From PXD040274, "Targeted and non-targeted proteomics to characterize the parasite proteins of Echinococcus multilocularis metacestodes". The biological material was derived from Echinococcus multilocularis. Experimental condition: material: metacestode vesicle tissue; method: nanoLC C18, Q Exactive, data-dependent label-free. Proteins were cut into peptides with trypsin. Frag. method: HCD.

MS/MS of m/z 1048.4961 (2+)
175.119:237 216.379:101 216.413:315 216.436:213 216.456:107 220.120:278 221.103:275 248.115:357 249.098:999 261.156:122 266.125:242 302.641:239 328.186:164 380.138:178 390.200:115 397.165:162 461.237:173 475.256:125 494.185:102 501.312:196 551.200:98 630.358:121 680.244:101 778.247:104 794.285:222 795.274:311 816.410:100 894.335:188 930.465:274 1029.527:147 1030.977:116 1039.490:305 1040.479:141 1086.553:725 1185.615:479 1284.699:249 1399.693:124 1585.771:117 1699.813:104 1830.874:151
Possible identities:
#1 QHMNGEDVVGVNGEEGGVLR, probability 99%
PTMs: none; Molecular formula: C85H138N28O32S; Bond coverage: 13 of 19; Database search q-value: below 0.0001; Protein's organism: Echinococcus multilocularis; Neutral mass: 2094.978 Da; Order not shown by the fragments: Q1-H2, G5-E6, G13-E14, G16-L19
Labelled peaks: 175.119 -> y1, 248.115 -> b2-H2O, 249.098 -> b2-NH3, 266.125 -> b2, 380.138 -> b3-NH3, 397.165 -> b3, 494.185 -> b4-NH3, 501.312 -> y5, 551.200 -> b5-NH3, 630.358 -> y6, 680.244 -> b6-NH3, 794.285 -> b7-H2O, 795.274 -> b7-NH3, 816.410 -> y8, 894.335 -> b8-NH3, 930.465 -> y9, 1029.527 -> y10, 1039.490 -> prec-H2O^2+, 1086.553 -> y11, 1185.615 -> y12, 1284.699 -> y13, 1399.693 -> y14, 1585.771 -> y16, 1699.813 -> y17, 1830.874 -> y18